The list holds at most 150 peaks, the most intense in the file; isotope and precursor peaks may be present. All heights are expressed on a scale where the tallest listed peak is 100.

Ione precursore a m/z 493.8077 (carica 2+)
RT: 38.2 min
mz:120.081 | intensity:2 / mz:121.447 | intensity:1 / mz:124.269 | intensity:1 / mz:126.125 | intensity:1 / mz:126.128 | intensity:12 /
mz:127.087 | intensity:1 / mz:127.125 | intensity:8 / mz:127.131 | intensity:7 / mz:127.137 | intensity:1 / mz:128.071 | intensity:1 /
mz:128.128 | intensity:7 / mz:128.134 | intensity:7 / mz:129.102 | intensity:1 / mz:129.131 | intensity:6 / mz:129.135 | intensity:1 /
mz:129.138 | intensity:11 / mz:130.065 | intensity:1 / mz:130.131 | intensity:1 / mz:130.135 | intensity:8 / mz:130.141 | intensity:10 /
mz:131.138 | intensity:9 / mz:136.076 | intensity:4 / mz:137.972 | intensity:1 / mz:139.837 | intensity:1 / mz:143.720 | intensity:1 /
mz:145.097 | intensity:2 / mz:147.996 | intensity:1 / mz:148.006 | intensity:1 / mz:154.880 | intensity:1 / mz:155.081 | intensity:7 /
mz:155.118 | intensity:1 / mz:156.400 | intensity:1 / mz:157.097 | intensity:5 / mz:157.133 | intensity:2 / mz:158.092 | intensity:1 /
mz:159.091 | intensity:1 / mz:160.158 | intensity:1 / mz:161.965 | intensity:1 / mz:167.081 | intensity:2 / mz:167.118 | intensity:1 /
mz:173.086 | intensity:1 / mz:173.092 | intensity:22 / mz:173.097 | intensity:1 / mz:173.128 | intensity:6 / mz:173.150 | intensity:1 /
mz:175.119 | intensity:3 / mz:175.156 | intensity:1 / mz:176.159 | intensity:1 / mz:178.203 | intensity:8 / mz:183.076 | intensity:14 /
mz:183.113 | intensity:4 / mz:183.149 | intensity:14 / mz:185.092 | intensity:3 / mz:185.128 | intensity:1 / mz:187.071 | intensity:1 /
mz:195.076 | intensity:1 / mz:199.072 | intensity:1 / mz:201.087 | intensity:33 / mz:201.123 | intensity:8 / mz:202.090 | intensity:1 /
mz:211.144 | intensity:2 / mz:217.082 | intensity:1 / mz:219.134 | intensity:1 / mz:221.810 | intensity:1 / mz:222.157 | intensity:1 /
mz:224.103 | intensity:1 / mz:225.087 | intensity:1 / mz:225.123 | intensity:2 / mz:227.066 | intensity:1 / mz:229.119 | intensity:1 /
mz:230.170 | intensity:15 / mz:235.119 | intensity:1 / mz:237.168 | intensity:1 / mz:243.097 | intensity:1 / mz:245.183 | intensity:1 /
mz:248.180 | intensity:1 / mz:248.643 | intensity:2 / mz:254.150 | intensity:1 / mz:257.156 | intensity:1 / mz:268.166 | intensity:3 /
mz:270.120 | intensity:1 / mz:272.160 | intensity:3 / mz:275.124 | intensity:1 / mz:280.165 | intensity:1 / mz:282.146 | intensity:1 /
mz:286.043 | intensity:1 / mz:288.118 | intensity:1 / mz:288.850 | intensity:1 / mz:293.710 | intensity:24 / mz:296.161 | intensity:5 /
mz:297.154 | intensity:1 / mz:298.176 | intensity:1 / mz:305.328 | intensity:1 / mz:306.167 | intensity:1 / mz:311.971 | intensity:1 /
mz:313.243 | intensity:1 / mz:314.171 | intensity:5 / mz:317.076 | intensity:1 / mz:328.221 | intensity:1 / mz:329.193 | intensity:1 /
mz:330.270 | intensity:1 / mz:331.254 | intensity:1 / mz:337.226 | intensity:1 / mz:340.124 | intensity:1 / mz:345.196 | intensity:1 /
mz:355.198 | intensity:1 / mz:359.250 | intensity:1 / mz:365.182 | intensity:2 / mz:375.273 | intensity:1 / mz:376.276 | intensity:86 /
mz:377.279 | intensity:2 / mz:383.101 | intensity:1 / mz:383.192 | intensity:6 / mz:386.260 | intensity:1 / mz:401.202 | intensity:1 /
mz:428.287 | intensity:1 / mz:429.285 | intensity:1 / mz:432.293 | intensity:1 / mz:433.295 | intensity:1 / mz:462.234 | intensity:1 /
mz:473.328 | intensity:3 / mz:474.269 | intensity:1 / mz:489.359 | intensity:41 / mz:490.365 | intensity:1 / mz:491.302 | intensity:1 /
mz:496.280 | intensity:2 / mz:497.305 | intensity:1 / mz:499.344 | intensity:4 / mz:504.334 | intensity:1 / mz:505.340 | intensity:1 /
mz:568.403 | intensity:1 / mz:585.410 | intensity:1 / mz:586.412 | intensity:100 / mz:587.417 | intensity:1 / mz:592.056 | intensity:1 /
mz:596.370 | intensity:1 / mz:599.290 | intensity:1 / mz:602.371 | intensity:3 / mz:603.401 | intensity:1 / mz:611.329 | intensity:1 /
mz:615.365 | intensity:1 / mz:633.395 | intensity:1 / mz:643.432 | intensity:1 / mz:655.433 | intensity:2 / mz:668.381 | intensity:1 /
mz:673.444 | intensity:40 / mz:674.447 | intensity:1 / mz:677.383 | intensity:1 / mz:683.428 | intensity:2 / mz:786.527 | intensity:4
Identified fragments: 586.412 y3, 376.276 y1, 489.359 y2, 673.444 y4, 201.087 b2, 173.092 a2, 230.170 intact tag, 183.149 PI-CO internal, 183.076 b2-H2O, 126.128 reporter, 129.138 reporter, 130.141 reporter, 131.138 reporter, 130.135 reporter, 201.123 LS internal, 127.125 reporter, 127.131 reporter, 128.128 reporter, 128.134 reporter, 129.131 reporter, 173.128 LS-CO internal, 383.192 b4-H2O, 296.161 b3-H2O, 314.171 b3, 157.097 SP-CO internal, 786.527 y5, 183.113 LS-H2O internal, 272.160 ALS internal, 185.092 SP internal, 377.279 y1 isotope, 157.133 AL-CO internal, 211.144 PI internal, 655.433 y4-H2O, 167.081 SP-H2O internal, 337.226 y4++, 401.202 b4, 254.150 ALS-H2O internal, 328.221 y4-H2O++, 568.403 y3-H2O, 587.417 y3 isotope, 359.250 y1-NH3, 185.128 AL internal, 490.365 y2 isotope, 298.176 LSP internal, 674.447 y4 isotope, 280.165 LSP-H2O internal, 126.125 reporter, 202.090 b2 isotope, 129.135 reporter, 130.131 reporter, 127.137 reporter
Interpretation: EALSPIK[TMT6plex]
P(correct): 0.98
Modified residues: a TMT 6/10/11-plex tag on K7; Molecular formula: C42[13C]4H80N9[15N]O13; Monoisotopic mass: 985.6011 Da; Share of listed intensity explained: 80%; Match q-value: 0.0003; Observed mass: 985.601 Da

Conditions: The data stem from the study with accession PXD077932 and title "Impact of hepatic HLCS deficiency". The sample material stems from Mus musculus. Conditions of this sample: run type: fraction series; material: liver; genotype: Hlcs floxed; time: 24 h fasted; tmt mix: eGFP-injected control and iCre-injected Hlcs liver knockout; fraction: 19. Digested with trypsin. MS/MS on Orbitrap Fusion Lumos, fragmentation by HCD.